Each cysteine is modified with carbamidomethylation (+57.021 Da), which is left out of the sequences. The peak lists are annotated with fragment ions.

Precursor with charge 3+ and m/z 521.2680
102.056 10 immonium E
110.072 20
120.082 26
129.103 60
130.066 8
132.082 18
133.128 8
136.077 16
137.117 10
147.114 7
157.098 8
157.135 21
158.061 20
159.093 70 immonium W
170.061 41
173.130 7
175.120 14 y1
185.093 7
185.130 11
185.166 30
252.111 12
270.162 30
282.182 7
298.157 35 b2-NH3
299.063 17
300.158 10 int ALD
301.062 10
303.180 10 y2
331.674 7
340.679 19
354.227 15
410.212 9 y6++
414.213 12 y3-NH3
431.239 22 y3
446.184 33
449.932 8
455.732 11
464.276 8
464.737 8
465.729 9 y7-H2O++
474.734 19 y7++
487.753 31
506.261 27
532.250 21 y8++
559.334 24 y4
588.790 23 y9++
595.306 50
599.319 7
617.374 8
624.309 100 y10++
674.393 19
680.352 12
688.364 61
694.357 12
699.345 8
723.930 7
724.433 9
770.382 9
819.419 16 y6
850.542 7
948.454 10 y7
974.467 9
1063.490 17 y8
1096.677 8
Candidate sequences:
* WKALDEMEKQQR - confident
Mods: none
Chemical formula: C67H108N20O21S
Matched intensity: 35%
Neutral mass: 1560.782 Da

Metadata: Taxon: Homo sapiens. Sample conditions: extract: whole proteome; method: triplex SILAC (light/medium/heavy), basic reversed-phase fractionation, Q Exactive; silac mix: light DMSO, medium lenalidomide 1 uM, heavy lenalidomide 10 uM; fraction: 23. Digestion was done with trypsin. How were the ions fragmented? By HCD.